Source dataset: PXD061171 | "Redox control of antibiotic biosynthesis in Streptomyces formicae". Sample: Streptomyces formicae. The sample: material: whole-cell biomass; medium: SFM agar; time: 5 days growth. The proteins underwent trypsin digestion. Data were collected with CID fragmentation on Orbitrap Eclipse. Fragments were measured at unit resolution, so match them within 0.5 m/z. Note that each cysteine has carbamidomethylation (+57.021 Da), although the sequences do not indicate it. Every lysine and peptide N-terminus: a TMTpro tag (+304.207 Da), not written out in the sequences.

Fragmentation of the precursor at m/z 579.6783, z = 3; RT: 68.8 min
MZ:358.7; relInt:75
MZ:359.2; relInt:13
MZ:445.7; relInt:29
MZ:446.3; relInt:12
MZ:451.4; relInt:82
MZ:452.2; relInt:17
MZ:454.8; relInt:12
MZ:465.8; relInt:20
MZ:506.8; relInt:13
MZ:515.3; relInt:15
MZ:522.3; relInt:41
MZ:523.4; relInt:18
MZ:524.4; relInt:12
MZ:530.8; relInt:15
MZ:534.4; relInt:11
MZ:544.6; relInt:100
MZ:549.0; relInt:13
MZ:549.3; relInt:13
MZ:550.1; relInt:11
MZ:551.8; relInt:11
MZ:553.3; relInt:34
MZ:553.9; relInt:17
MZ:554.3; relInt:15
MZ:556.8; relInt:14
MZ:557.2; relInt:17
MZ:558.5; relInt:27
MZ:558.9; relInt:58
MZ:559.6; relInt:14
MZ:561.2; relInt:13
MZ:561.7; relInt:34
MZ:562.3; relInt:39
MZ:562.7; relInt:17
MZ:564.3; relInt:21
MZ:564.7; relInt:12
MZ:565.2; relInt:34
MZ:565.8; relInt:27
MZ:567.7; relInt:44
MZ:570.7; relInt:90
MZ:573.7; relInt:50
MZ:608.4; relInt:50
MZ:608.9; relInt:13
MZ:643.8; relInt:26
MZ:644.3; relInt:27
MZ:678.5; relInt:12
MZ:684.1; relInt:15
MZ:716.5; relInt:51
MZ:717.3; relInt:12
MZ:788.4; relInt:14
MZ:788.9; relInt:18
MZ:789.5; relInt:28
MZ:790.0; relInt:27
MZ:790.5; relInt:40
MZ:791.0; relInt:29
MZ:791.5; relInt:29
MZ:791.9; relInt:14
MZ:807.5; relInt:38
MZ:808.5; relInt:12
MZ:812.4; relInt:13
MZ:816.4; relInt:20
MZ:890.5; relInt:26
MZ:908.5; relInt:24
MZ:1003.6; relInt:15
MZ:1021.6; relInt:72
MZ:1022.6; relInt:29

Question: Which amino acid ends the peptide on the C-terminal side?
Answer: The residue is lysine (K).

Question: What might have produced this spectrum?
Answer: PLYETLHGAK
Assignment confidence: 0.99
Also possible: none

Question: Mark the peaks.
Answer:
y1	451.4
y1 isotope	452.2
b5 2+	454.8
y6 2+	465.8
b2	515.3
y2	522.3
y2 isotope	523.4
precursor-H2O 3+	573.7
b8 2+	608.4
b9 2+	643.8
b3	678.5
y4	716.5
b4-H2O	789.5
b4	807.5
b4 isotope	808.5
b5-H2O	890.5
b5	908.5
b6-H2O	1003.6
b6	1021.6
b6 isotope	1022.6